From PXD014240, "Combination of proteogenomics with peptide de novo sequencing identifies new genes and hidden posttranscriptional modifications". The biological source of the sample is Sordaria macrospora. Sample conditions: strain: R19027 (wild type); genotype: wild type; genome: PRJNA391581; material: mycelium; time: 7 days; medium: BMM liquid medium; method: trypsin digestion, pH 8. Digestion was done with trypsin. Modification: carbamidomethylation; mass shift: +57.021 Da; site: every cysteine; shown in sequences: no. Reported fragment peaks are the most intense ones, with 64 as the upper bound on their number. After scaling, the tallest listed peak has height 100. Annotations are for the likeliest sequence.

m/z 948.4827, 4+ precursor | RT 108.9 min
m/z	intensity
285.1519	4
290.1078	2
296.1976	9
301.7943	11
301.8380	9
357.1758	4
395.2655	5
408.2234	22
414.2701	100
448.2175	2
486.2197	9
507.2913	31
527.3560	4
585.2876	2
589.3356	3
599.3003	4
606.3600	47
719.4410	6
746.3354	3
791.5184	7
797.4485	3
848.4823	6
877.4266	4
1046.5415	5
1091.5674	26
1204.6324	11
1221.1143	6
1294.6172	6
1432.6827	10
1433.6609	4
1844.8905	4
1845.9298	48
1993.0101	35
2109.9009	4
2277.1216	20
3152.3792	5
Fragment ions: y4 (414.27), y5 +I (527.36), y17 (1845.93), y18 +F (1993.01), y19++ +V (1046.54), y21 +GQ (2277.12), b4 (408.22), b5 +V (507.29), b6 +V (606.36), b7 +L (719.44), b8 +E (848.48), b10 +NE (1091.57), b6-NH3 (589.34), int(PVV) (296.20), int(LEN) (357.18), int(PVVV) (395.27), int(YGQV) (448.22), int(LENE) (486.22)
Ranking:
1. PNPVVVLENELM(+15.99)YGQVFPMSEAAQKDDFVIPIGK (fairly confident)
PTMs: oxidation on M12
Elemental formula: C172H268N40O52S2
Bond coverage: 12 of 33
Species: Sordaria macrospora
Measured neutral mass: 3789.902 Da
Cleavage: one end was not made by the enzyme